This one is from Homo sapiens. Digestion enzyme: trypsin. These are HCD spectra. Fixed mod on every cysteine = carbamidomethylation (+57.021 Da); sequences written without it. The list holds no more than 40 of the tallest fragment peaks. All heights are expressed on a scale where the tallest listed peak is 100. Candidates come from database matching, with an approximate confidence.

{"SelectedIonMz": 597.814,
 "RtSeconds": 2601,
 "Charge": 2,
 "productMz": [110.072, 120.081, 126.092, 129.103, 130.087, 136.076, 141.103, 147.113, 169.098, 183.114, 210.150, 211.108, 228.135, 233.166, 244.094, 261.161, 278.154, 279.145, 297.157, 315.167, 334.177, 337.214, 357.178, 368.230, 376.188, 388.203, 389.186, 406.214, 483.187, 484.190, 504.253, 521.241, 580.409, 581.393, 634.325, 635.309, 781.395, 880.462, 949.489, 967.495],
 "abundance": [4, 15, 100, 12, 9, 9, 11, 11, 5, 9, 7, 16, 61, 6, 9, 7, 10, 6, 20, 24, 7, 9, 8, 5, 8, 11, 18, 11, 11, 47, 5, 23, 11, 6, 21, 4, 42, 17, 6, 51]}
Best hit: (ac)-GKSVFLDQMK (confidence 0.95) / GK(ac)SVFLDQMK (confidence 0.05)
The site of the modification is ambiguous.
Mods: acetylation on the N-terminus; Molecular formula: C53H87N13O16S; Share of listed intensity explained: 63%; Taxon: Homo sapiens; Measured neutral mass: 1193.613 Da; Order taken from the database: G1-K2
Identified fragments, assuming the first:
147.113	y_1 +K
278.154	y_2 +M
406.214	y_3 +Q
521.241	y_4 +D
634.325	y_5 +L
781.395	y_6 +F
880.462	y_7 +V
967.495	y_8 +S
228.135	b_2 +(ac)-GK
315.167	b_3 +S
129.103	y_1-18
130.087	y_1-17
388.203	y_3-18
389.186	y_3-17
949.489	y_8-18
211.108	b_2-17
297.157	b_3-18
233.166	int FL-28
244.094	int DQ
261.161	int FL
334.177	int SVF
357.178	int LDQ
376.188	int FLD
120.081	imm(F)